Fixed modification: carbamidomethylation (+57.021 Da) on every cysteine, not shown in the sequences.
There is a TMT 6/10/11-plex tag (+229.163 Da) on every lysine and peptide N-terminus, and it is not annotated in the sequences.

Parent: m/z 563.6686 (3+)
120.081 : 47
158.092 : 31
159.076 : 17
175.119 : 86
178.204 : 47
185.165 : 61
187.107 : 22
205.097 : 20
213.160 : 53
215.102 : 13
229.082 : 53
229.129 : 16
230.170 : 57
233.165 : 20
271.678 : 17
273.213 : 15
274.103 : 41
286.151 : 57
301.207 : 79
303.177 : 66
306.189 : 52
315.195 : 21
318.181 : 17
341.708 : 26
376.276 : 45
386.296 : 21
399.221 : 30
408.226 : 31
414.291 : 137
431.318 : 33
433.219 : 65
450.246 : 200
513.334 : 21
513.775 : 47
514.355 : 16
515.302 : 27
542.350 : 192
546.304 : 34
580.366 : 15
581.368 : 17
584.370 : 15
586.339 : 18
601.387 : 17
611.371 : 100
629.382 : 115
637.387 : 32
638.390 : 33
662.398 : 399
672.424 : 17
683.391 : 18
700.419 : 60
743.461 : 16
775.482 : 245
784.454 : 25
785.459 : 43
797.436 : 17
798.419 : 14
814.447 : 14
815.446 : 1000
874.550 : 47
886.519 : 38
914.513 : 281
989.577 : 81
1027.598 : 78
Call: ALQSADVIVLFGAR (99%)
Monoisotopic mass: 1687.9824 Da; Precursor mass error: +0.9 ppm; Explained intensity: 85%; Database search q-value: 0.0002; Organism: Mus musculus; Precursor neutral mass: 1687.984 Da; Residues whose order the peaks leave open: V9-L10, G12-A13
Annotation:
815.446 → b6
662.398 → y6
914.513 → b7
775.482 → y7
450.246 → y4
542.350 → b3
414.291 → b2
629.382 → b4
611.371 → b4-H2O
175.119 → y1
989.577 → y9
301.207 → b1
1027.598 → b8
303.177 → y3
433.219 → y4-NH3
185.165 → internal VI-CO
700.419 → b5
286.151 → y3-NH3
230.170 → intact tag
213.160 → internal VI
874.550 → y8
120.081 → imm. F
274.103 → internal SAD
886.519 → a7
546.304 → y5-NH3
158.092 → y1-NH3
399.221 → internal ADVI
187.107 → internal DV-CO
386.296 → a2
205.097 → internal FG
683.391 → b5-NH3
797.436 → b6-H2O
159.076 → internal SA
318.181 → internal LFG
672.424 → a5
601.387 → a4
229.129 → y2-NH3
514.355 → a3
273.213 → a1
798.419 → b6-NH3
215.102 → internal DV

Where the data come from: Sample origin: Mus musculus. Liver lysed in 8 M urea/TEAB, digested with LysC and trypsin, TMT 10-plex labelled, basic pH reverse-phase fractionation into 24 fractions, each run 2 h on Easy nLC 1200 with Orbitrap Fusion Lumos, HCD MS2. The sample: run type: fraction series; material: liver; genotype: Hlcs floxed; time: 24 h fasted; tmt mix: eGFP-injected control and iCre-injected Hlcs liver knockout; fraction: 10. Protein digestion was performed with trypsin. Instrument and fragmentation method: Orbitrap Fusion Lumos, HCD.